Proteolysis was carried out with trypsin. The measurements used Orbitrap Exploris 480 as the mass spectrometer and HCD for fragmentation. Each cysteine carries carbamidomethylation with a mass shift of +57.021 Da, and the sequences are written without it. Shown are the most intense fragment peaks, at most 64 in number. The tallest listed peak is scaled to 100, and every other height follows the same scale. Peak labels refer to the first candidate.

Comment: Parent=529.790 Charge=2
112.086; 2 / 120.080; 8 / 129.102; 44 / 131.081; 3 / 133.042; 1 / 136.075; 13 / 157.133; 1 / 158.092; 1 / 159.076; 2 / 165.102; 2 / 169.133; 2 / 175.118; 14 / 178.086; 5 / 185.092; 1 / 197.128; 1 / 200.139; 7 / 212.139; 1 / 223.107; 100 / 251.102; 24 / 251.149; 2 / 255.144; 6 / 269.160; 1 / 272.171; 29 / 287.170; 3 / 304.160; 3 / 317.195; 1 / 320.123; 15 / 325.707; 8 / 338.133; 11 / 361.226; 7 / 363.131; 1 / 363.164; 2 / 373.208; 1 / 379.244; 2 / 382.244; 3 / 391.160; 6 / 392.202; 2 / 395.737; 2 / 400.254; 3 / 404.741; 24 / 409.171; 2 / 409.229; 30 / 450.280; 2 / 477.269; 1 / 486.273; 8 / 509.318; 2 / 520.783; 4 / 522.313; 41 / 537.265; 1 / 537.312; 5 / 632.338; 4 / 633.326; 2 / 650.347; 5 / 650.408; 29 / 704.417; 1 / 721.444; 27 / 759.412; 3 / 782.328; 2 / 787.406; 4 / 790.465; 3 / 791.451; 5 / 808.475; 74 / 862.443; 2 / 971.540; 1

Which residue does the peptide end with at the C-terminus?
Arginine, R.

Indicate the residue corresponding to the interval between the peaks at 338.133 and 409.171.
The gap equals 71.038 and corresponds to alanine (A), which has a residue mass of 71.037.

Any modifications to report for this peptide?
No modifications to list.

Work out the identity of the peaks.
175.118 = y1 +R; 272.171 = y2 +P; 409.229 = y3 +H; 522.313 = y4 +I; 650.408 = y5 +K; 325.707 = y5(2+); 721.444 = y6 +A; 361.226 = y6(2+); 808.475 = y7 +S; 404.741 = y7(2+); 971.540 = y8 +Y; 486.273 = y8(2+); 251.102 = b2 +SY; 338.133 = b3 +S; 409.171 = b4 +A; 537.265 = b5 +K; 650.347 = b6 +I; 787.406 = b7 +H; 158.092 = y1-17; 255.144 = y2-17; 392.202 = y3-17; 317.195 = y5-17(2+); 704.417 = y6-17; 790.465 = y7-18; 791.451 = y7-17; 395.737 = y7-18(2+); 477.269 = y8-18(2+); 320.123 = b3-18; 391.160 = b4-18; 632.338 = b6-18; 633.326 = b6-17; 223.107 = a2; 759.412 = a7; 520.783 = precursor-18(2+); 131.081 = SA-28 internal; 159.076 = SA internal; 200.139 = AK internal; 251.149 = IH internal; 269.160 = SAK-18 internal; 287.170 = SAK internal; 379.244 = KIH internal; 400.254 = SAKI internal; 450.280 = AKIH internal; 112.086 = Imm-R-17; 136.075 = Imm-Y

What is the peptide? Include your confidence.
#1 SYSAKIHPR: almost certain, 99%

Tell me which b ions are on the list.
b2, b3, b4, b5, b6 and b7.

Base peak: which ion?
m/z 223.107, ion a2, the first 2 residues (SY), charge 1+, minus CO.

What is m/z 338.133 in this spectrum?
m/z 338.133 corresponds to b3, i.e. the first 3 residues (SYS), charge 1+.

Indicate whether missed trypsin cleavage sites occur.
Yes: after K5 (1 in all).